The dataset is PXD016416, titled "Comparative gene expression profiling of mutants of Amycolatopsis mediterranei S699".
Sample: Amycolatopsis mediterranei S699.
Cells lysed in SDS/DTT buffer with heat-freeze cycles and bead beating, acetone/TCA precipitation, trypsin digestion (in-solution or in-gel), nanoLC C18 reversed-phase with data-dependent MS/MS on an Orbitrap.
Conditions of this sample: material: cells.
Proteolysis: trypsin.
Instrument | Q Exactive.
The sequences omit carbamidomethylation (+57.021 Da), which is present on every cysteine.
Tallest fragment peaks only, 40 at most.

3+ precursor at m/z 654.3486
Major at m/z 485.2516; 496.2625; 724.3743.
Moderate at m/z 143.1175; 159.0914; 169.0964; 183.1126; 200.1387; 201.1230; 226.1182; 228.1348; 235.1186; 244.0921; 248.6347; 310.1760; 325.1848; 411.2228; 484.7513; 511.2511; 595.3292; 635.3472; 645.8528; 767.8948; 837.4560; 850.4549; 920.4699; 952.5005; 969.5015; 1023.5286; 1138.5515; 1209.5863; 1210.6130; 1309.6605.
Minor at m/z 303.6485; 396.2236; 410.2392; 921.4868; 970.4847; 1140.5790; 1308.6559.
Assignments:
mz,ion
159.0914,imm(W)
183.1126,int(VT-H2O)
200.1387,a2
201.1230,int(VT)
226.1182,int(PQ)
228.1348,b2
235.1186,int(PH)
248.6347,y4++
310.1760,b3-NH3
325.1848,int(PQV)
396.2236,int(PQVA)
410.2392,b4-H2O
411.2228,b4-NH3
496.2625,y4
511.2511,int(PQVAD)
595.3292,y5
635.3472,b6-H2O
724.3743,y6
837.4560,y7
850.4549,b15++
920.4699,b9-H2O
1023.5286,y8
1138.5515,y9
1209.5863,y10
1308.6559,y11
Suggested sequence: QVVTPQVADWLEVPHSR (99%)
Modified residues: none
Error: +3.7 ppm
Bonds covered: 10 of 16
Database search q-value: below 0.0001
From protein: ER-bound oxygenase mpaB/mpaB'/Rubber oxygenase catalytic domain-containing protein (RAM_00115, A0A9R0U4C1)